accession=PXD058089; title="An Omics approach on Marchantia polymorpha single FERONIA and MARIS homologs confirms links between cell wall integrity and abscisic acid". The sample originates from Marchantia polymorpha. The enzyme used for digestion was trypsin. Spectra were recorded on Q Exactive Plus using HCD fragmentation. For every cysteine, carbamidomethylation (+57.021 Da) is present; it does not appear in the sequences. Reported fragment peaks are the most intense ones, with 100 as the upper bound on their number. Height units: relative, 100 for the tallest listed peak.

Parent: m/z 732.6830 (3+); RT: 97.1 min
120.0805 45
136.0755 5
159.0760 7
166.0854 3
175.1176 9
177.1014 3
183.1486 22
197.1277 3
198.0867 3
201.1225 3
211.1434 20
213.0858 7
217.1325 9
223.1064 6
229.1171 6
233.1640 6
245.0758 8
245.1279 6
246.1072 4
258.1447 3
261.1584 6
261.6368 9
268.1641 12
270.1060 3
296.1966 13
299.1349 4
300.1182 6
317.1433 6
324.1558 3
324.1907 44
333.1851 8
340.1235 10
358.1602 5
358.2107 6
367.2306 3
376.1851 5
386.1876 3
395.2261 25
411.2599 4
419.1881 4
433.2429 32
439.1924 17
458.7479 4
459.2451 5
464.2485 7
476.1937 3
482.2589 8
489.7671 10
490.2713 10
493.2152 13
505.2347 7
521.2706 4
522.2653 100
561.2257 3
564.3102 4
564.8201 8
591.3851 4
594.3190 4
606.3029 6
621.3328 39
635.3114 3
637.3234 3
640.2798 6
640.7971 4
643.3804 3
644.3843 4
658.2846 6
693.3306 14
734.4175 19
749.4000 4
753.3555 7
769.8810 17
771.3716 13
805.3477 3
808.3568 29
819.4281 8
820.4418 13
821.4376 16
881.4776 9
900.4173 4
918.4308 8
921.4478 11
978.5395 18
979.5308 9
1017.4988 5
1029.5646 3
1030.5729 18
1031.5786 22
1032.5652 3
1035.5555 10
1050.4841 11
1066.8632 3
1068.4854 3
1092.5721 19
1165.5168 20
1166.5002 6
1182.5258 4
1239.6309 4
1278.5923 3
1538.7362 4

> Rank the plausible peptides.
1. ECAPSIIFIDEIDSLCGTR - 99%

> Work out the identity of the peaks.
- y1, 175.1176
- y3, 333.1851
- y4, 493.2152
- y5, 606.3029
- y6, 693.3306
- y7, 808.3568
- y8, 921.4478
- y9, 1050.4841
- y10, 1165.5168
- y11, 1278.5923
- y13, 1538.7362
- y13++, 769.8810
- b6, 658.2846
- b7, 771.3716
- b8, 918.4308
- y4-NH3, 476.1937
- b6-H2O, 640.2798
- b7-H2O, 753.3555
- b8-H2O, 900.4173
- int(IDE), 358.1602
- int(FID), 376.1851
- int(PSII), 411.2599
- Imm-F, 120.0805

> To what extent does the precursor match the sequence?
Error +1.5 ppm vs. calculated m/z 732.6819.

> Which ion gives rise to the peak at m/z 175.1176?
m/z 175.1176 represents y1, namely the last residue (R), charge 1+.